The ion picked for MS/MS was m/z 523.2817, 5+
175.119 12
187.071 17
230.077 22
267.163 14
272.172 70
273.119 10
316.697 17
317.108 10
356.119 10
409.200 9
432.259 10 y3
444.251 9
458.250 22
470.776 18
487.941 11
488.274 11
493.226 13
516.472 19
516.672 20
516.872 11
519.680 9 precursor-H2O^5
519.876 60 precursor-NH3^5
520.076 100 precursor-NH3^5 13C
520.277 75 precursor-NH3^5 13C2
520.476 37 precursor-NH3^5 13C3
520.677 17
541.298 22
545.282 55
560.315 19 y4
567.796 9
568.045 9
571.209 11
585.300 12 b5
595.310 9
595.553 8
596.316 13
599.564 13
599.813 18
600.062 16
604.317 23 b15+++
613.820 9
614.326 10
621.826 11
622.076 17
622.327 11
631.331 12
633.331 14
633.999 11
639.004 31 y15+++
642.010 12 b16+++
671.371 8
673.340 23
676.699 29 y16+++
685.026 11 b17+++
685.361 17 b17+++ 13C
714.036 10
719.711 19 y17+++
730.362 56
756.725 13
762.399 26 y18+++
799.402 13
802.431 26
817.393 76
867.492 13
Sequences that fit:
1. KAQQELEEQTRRALELEQERK, 90%
Mods: none
Formula: C108H186N36O39
Calculated monoisotopic mass: 2611.3678 Da
Precursor mass error: +1.7 ppm
Matched intensity: 36%
Cleavages seen: 8 of 20
Protein: Moesin (MSN, P26038)
Organism: Homo sapiens
Residues the ladder does not order: K1-Q3, E7-E15, E19-K21

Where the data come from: Species: Homo sapiens. The sample: strain: NB4; material: cells; medium: RPMI-1640; method: label-free nanoLC-MS/MS, Q Exactive, Top10 HCD. Proteins were cut into peptides with trypsin. The technique used to fragment the peptides was HCD.